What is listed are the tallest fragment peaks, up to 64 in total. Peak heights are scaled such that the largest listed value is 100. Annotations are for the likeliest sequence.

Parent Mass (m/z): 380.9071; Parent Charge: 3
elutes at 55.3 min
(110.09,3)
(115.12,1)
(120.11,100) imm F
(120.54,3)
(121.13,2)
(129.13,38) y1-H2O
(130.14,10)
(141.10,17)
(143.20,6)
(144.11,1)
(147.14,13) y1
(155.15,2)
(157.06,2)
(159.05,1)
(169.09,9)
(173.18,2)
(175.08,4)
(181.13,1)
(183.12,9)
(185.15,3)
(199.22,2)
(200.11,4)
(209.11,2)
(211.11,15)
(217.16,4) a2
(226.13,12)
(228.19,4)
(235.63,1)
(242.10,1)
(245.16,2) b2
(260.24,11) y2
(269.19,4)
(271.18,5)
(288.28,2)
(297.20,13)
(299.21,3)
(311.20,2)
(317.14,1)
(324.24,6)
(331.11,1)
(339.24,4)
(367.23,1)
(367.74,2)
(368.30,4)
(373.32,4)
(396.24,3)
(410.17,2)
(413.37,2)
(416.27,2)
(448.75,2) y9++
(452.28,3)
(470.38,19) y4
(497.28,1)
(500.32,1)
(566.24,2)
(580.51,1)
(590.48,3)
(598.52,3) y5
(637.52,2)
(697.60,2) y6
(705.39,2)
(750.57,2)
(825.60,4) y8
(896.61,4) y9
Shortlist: {"FPAGAVKPLIK": "99%"}
Modifications: none; Formula: C56H93N13O12; Error: -6.3 ppm; Explained intensity: 50%; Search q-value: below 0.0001; Precursor neutral mass: 1139.699 Da; Order not shown by the fragments: F1-P2, G4-A5, P8-L9

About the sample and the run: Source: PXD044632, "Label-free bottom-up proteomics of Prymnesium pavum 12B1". Sample source (organism): Prymnesium parvum. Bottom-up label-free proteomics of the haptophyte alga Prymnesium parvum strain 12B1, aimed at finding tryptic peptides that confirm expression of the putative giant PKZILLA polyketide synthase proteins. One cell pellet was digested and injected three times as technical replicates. Sample details: strain: 12B1; material: lyophilized cell pellet; extract: tryptic peptides (urea/SDS lysate). Protease: trypsin. The instrument was Orbitrap Fusion, and the fragmentation method was HCD. Low-resolution MS/MS; allow 0.5 m/z on fragment masses.